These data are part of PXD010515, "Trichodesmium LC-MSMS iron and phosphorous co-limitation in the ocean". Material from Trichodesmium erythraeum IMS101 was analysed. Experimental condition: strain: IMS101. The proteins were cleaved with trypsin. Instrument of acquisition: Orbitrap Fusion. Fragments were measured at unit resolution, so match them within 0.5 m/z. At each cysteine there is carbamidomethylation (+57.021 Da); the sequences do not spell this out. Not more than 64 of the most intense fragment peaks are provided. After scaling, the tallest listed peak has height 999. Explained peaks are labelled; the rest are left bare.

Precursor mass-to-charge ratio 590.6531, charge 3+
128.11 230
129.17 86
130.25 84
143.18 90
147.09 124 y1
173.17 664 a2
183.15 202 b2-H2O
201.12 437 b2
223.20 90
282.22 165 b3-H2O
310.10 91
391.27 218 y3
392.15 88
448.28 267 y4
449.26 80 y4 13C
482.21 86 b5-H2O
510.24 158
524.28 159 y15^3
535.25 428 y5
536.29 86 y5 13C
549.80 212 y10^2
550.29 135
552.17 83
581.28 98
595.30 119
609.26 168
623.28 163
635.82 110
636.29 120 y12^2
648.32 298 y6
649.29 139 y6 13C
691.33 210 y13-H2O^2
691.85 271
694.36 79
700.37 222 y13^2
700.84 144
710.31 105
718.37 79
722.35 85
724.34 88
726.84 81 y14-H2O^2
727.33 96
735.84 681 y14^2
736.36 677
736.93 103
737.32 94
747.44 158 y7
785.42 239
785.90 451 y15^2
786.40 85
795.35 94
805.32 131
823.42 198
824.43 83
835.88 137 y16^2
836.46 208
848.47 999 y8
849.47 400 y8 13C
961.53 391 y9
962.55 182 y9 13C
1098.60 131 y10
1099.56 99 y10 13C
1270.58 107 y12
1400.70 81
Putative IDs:
* VTVAEGDHITVLSGPFK (confidence 0.99)
Mods: none | Chemical formula: C80H128N20O25 | Theoretical neutral mass: 1768.9359 Da | Mass error: +0.9 ppm | Explained intensity: 63% | Cleavages seen: 14 of 16 | From protein: Transcription termination/antitermination protein NusG (nusG, Q119S5) | Protein positions: 168-184 | Taxon: Trichodesmium erythraeum | Neutral mass: 1768.937 Da | Residues whose order the peaks leave open: G6-D7, P15-F16